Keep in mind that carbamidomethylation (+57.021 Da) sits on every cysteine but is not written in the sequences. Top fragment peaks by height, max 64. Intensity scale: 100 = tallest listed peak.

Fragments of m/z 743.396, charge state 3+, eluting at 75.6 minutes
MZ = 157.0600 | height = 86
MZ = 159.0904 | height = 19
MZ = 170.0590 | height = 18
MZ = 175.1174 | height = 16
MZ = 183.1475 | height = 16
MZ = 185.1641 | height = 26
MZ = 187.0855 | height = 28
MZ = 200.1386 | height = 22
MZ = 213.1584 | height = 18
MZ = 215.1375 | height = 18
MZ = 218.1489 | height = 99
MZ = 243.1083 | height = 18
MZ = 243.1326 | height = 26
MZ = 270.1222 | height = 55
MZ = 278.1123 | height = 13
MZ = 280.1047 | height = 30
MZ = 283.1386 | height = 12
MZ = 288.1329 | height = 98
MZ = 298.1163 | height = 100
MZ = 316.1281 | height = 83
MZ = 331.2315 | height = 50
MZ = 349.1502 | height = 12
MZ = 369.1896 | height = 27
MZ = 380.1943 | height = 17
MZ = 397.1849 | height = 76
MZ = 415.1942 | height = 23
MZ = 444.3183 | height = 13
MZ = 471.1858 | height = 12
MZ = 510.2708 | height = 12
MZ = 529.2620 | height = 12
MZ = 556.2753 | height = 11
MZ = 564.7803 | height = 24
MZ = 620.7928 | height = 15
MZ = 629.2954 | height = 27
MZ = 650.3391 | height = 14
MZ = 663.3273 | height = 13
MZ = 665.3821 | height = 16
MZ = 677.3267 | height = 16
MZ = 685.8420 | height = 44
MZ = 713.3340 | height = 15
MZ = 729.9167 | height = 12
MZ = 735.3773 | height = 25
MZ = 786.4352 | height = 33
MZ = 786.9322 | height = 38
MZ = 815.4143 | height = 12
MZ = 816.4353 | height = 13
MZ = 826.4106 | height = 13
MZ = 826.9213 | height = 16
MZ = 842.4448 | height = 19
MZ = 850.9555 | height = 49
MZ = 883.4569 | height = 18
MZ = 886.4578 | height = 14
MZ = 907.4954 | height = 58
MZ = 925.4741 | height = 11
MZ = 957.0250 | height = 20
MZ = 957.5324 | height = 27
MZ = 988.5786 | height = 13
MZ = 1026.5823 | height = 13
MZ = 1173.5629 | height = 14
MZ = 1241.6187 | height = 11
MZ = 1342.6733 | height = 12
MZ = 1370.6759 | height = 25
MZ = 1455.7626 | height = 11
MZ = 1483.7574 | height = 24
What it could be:
#1 EWVLENQANRPVYNALLAK | 99%
Bond coverage: 9 of 18 | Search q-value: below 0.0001 | Taxon: Nitrospira moscoviensis | Order taken from the database: E1-W2, N6-Q7, A8-R10, P11-A15, A18-K19
Fragment assignments: 218.1489 -> y2, 331.2315 -> y3, 444.3183 -> y4, 988.5786 -> y9, 665.3821 -> y12^2, 786.4352 -> y14^2, 850.9555 -> y15^2, 907.4954 -> y16^2, 957.0250 -> y17^2, 316.1281 -> b2, 415.1942 -> b3, 200.1386 -> y2-H2O, 842.4448 -> y15-NH3^2, 298.1163 -> b2-H2O, 397.1849 -> b3-H2O, 510.2708 -> b4-H2O, 288.1329 -> a2, 185.1641 -> int. VL-CO, 213.1584 -> int. VL, 215.1375 -> int. LE-CO, 243.1083 -> int. NQ, 243.1326 -> int. LE, 278.1123 -> int. YN, 349.1502 -> int. YNA, 159.0904 -> W immonium, 786.9322 -> y14^2+i, 957.5324 -> y17^2+i

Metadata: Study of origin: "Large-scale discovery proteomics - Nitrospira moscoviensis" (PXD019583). Species: Nitrospira moscoviensis. Sample details: run type: fraction series; strain: M-1; genome: NZ_CP011801.1; material: cells; medium: NOB mineral salts medium with nitrite; setting: membrane bioreactor, steady state; extract: soluble protein fraction, high pH reversed-phase fractionated; fraction: high pH fraction 6. The proteins had been digested by trypsin. Data were collected on Q Exactive.